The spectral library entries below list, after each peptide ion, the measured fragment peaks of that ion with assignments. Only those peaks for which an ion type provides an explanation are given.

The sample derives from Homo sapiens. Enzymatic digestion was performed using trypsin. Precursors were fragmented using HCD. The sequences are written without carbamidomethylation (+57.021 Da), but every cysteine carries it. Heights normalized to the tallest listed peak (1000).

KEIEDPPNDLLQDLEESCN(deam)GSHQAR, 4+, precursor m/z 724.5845
> 101.07:381 imm(Q)
> 102.06:359 imm(E)
> 110.07:548 imm(H)
> 175.12:395 y1
> 246.16:270 y2
> 327.13:237 int. PND
> 357.18:281 int. LQD
> 374.21:239 y3
> 424.18:856 int. DPPN
> 500.27:189 b4
> 509.21:226 y9^2+
> 519.74:229 b9^2+
> 573.73:277 y10^2+
> 615.30:1000 b5
> 629.25:191 y11-H2O^2+
> 638.25:218 y11^2+
> 655.33:595 y6
> 694.79:289 y12^2+
> 752.31:368 y13^2+
> 770.35:635 y7
> 807.34:283 y14-H2O^2+
> 807.83:595 y14-NH3^2+
> 816.34:305 y14^2+
> 872.88:225 y15^2+
> 873.38:272 y15^2+ isotope
> 930.38:281 y8
> 1017.42:410 y9
> 1038.47:575 b9
> 1146.46:320 y10
> 1151.56:436 b10
How sure: very strong

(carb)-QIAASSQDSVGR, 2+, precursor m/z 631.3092
> 144.08:182 a1
> 172.07:1000 b1
> 175.12:91 y1
> 185.13:33 int. IA
> 232.14:100 y2
> 257.16:31 a2
> 268.13:125 b2-NH3
> 285.16:639 b2
> 331.21:32 y3
> 339.17:127 b3-NH3
> 356.19:373 b3
> 418.24:232 y4
> 427.23:56 b4
> 533.27:106 y5
> 644.30:40 y6-NH3
> 661.33:104 y6
> 748.36:234 y7
> 817.38:38 y8-H2O
> 835.39:654 y8
> 888.41:55 y9-H2O
> 906.43:708 y9
> 959.46:45 y10-H2O
> 977.46:720 y10
> 1090.54:375 y11
How sure: very strong

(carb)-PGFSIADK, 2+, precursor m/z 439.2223
> 120.08:525 imm(F)
> 129.10:692 y1-H2O
> 130.09:418 y1-NH3
> 141.07:588 b1
> 147.11:583 y1
> 173.13:219 int. SI-CO
> 198.09:646 b2
> 201.12:233 int. SI
> 258.15:104 y5-H2O^2+
> 262.14:439 y2
> 274.12:96 int. GFS-H2O
> 292.13:125 int. GFS
> 315.17:81 y3-H2O
> 317.16:123 a3
> 333.18:743 y3
> 446.26:292 y4
> 533.29:757 y5
> 680.36:335 y6
> 737.38:1000 y7
How sure: very strong

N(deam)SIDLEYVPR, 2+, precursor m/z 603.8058
> 136.08:97 imm(Y)
> 175.07:53 a2
> 183.11:45 int. SI-H2O
> 201.12:88 int. SI
> 203.07:231 b2
> 229.12:82 int. ID
> 243.14:58 int. LE
> 272.17:771 y2
> 298.14:320 b3-H2O
> 316.15:75 b3
> 371.24:298 y3
> 413.17:110 b4-H2O
> 431.18:203 b4
> 534.31:782 y4
> 663.35:928 y5
> 776.43:499 y6
> 891.46:1000 y7
How sure: very strong